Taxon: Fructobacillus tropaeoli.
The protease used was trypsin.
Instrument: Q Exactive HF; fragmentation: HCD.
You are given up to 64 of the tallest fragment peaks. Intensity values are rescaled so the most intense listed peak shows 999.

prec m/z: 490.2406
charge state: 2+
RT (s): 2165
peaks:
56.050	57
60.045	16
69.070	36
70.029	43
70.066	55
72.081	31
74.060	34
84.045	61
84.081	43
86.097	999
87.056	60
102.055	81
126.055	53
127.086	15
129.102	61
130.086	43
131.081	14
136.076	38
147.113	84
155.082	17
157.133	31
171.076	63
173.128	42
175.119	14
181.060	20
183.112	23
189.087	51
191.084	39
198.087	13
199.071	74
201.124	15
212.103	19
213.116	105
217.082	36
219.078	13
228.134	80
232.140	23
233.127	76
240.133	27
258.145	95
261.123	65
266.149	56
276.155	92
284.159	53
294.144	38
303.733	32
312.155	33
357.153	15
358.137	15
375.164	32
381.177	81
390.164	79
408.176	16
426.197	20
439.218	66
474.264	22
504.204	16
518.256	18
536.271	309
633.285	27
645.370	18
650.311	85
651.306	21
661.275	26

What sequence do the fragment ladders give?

Neutral mass 978.467 Da (precursor m/z 490.2406, 2+).

From a start of water plus a proton (19.018), the y ions read from the C-terminal end:
y1 147.113: +128.095 = K
y2 276.155: +129.042 = E
y3 439.218: +163.063 = Y
y4 536.271: +97.053 = P
y5 650.311: +114.040 = N
The last y ion falls 329.16 short of MH+, which corresponds to an unread stretch

Sequence with mass gaps: [gap 329.16]NPYEK.

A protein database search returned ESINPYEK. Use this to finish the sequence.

ESI accounts for the 329.16 gap (calc. 329.159).
Total: 978.466 Da calculated, 978.467 Da from the precursor.

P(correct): 99%
What each peak is:
60.045 Imm-S
70.066 Imm-P
84.045 Imm-E-H2O
84.081 Imm-K-NH3
86.097 Imm-L/I
87.056 Imm-N
102.055 a1
129.102 y1-H2O
130.086 y1-NH3
136.076 Imm-Y
147.113 y1
173.128 internal SI-CO
183.112 internal SI-H2O
189.087 a2
199.071 b2-H2O
201.124 internal SI
212.103 internal NP
217.082 b2
228.134 internal IN
233.127 internal PY-CO
258.145 y2-H2O
261.123 internal PY
276.155 y2
312.155 b3-H2O
375.164 internal NPY
390.164 internal PYE
426.197 b4-H2O
439.218 y3
504.204 internal NPYE
518.256 y4-H2O
536.271 y4
633.285 y5-NH3
650.311 y5